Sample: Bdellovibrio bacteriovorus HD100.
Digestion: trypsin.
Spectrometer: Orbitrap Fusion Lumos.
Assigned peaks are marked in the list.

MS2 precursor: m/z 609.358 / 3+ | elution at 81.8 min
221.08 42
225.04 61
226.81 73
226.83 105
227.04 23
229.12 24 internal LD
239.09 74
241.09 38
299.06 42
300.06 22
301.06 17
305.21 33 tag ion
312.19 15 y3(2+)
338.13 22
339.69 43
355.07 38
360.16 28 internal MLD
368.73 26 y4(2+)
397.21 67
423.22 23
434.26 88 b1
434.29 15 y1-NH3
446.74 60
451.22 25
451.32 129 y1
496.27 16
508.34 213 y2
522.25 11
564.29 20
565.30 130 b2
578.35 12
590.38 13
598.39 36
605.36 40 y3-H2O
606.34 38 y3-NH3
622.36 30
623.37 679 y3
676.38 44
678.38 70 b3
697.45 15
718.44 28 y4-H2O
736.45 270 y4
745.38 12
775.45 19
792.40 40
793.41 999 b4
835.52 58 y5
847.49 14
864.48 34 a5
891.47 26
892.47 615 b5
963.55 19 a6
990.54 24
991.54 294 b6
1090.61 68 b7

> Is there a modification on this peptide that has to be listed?
Yes, as follows: a TMTpro tag on the N-terminus and a TMTpro tag on K11.

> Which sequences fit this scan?
* (+304.21)-EMLDVVVIDGK(+304.21): 0.99